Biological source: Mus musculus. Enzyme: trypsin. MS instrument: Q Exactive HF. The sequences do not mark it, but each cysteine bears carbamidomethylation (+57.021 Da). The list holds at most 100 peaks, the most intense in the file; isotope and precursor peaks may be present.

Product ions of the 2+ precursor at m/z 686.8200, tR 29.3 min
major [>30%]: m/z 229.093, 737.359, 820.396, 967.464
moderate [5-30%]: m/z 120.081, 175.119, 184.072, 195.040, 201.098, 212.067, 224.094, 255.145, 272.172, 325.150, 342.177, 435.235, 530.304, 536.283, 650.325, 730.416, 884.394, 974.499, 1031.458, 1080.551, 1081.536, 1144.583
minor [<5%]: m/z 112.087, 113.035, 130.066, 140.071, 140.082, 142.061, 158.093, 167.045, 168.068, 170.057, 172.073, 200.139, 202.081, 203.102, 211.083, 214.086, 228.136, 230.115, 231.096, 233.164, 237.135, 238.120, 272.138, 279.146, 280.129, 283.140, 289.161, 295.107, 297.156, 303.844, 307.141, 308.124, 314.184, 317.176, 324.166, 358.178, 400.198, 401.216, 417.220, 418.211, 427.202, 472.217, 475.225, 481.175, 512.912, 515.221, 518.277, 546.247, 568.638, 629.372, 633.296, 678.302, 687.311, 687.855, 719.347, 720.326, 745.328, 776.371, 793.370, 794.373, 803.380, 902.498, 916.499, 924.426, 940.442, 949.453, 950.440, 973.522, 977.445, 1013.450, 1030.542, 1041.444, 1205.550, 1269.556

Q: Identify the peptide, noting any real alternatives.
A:
- NNIFM[Oxidation]SNTYPR: 0.99

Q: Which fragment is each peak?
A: 175.119 y1 | 272.172 y2 | 435.235 y3 | 536.283 y4 | 650.325 y5 | 737.359 y6 | 884.394 y7 | 1031.458 y8 | 229.093 b2 | 342.177 b3 | 158.093 y1-17 | 255.145 y2-17 | 418.211 y3-17 | 518.277 y4-18 | 633.296 y5-17 | 719.347 y6-18 | 720.326 y6-17 | 820.396 y7-64 | 967.464 y8-64 | 1013.450 y8-18 | 1080.551 y9-64 | 211.083 b2-18 | 212.067 b2-17 | 324.166 b3-18 | 325.150 b3-17 | 472.217 b4-17 | 201.098 a2 | 314.184 a3 | 678.302 parent-17^2+ | 184.072 int SN-18 | 200.139 int NI-28 | 202.081 int SN | 228.136 int NI | 112.087 immonium R-17 | 120.081 immonium F

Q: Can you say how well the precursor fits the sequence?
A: The error is +1.0 ppm relative to the theoretical m/z of 686.8193.

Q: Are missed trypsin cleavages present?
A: No site was missed.

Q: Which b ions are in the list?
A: b2 and b3.